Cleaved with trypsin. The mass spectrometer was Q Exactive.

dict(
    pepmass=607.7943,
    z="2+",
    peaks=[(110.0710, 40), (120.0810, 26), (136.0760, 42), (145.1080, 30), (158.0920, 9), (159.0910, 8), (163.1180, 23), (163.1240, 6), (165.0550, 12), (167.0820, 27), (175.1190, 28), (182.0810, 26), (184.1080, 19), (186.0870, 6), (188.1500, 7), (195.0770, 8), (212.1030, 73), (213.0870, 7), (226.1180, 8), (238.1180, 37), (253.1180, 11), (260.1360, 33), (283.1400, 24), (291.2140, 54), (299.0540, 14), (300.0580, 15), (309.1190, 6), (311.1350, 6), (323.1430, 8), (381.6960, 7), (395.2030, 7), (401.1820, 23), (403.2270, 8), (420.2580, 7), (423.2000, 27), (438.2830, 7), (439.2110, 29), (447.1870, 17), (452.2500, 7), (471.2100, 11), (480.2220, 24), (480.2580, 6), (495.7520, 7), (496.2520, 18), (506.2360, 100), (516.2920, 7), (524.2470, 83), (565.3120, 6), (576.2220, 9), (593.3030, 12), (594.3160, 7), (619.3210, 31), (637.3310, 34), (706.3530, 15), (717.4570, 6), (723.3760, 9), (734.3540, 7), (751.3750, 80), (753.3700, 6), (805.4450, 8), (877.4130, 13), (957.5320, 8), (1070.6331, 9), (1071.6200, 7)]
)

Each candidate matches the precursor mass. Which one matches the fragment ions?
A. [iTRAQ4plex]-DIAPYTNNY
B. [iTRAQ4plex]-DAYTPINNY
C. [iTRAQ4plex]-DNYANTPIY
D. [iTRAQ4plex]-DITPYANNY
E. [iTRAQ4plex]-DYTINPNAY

E
Matched b and y ion counts: 2 for A, 2 for B, 2 for C, 2 for D and 7 for E.

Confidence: 0.99
Matched peaks: 182.08 is y1, 253.12 is y2, 260.14 is b1, 423.20 is b2, 524.25 is b3, 637.33 is b4, 751.38 is b5, 447.19 is y4-17, 506.24 is b3-18, 619.32 is b4-18, 734.35 is b5-17, 395.20 is a2, 496.25 is a3, 723.38 is a5, 158.09 is NA-28 internal, 184.11 is NP-28 internal, 186.09 is NA internal, 212.10 is NP internal, 283.14 is PNA internal, 136.08 is immonium Y, 145.11 is tag ion